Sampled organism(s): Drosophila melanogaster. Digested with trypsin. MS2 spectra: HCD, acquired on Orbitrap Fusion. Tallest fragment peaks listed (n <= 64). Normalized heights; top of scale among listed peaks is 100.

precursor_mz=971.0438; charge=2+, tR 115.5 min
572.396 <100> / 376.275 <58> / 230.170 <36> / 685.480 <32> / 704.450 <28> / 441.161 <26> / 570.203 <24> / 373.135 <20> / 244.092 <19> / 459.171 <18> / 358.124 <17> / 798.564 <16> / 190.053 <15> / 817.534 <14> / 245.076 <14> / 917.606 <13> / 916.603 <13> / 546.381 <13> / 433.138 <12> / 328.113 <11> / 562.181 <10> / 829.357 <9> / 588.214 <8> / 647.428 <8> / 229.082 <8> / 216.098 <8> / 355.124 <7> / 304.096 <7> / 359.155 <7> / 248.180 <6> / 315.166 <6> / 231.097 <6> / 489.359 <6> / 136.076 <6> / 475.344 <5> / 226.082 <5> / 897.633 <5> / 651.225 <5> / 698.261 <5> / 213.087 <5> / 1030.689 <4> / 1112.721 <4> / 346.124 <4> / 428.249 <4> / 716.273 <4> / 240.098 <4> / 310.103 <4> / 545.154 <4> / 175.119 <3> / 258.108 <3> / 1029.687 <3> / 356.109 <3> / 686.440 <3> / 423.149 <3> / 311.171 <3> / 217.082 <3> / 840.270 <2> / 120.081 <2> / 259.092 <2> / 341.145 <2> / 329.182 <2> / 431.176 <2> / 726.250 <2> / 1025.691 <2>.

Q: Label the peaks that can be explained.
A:
m/z 376.275: y1
m/z 475.344: y2
m/z 572.396: y3
m/z 685.480: y4
m/z 798.564: y5
m/z 897.633: y6
m/z 1025.691: y7
m/z 1112.721: y8
m/z 229.082: b2
m/z 358.124: b3
m/z 459.171: b4
m/z 588.214: b5
m/z 716.273: b6
m/z 829.357: b7
m/z 441.161: b4-H2O
m/z 570.203: b5-H2O
m/z 698.261: b6-H2O
m/z 431.176: a4
m/z 213.087: ET-H2O internal
m/z 216.098: SQ internal
m/z 217.082: DE-CO internal
m/z 231.097: ET internal
m/z 240.098: EQ-H2O internal
m/z 245.076: DE internal
m/z 258.108: EQ internal
m/z 311.171: QLS-H2O internal
m/z 315.166: SQV internal
m/z 328.113: DET-H2O internal
m/z 329.182: QLS internal
m/z 341.145: TEQ-H2O internal
m/z 346.124: DET internal
m/z 359.155: TEQ internal
m/z 428.249: LSQV internal
m/z 230.170: cleaved tag

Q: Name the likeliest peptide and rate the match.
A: [+42.0106]-ADETEQLSQVILPVK[+229.1629], 0.99

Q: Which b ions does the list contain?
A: b2, b3, b4, b5, b6 and b7.

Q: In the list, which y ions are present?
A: y1, y2, y3, y4, y5, y6, y7 and y8.